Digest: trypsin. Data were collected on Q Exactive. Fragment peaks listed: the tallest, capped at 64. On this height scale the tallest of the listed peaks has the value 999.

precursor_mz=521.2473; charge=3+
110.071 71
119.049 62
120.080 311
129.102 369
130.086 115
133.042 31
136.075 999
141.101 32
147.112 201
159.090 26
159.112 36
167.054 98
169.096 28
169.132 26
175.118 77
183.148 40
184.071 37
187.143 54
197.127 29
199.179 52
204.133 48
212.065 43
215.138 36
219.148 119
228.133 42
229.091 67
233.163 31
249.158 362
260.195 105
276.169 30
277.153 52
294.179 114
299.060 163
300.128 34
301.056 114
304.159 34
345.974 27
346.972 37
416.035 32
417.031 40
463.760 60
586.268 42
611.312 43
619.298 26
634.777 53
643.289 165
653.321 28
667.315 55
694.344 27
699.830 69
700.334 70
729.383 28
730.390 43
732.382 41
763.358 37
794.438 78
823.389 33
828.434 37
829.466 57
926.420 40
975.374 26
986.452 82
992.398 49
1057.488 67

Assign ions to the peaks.
120.080 → immonium F
129.102 → y1-H2O
130.086 → y1-NH3
136.075 → immonium Y
147.112 → y1
228.133 → LN internal
229.091 → NN internal
249.158 → a2
276.169 → y2-H2O
277.153 → b2
294.179 → y2
300.128 → NNA internal
586.268 → y9^2+
634.777 → b10^2+
643.289 → y10^2+
694.344 → y5
699.830 → y11^2+
700.334 → y11^2+ M+1
823.389 → y6
986.452 → y7
1057.488 → y8

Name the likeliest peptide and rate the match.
{"YLNNAYERDEFK": "confident, 99%"}

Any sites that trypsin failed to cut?
1, after R8.

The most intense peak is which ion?
Ion immonium Y is the peak at m/z 136.075: the immonium ion of tyrosine.

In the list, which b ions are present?
b2 and b10.

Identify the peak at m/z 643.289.
m/z 643.289 represents y10^2+, namely the last 10 residues (NNAYERDEFK), charge 2+.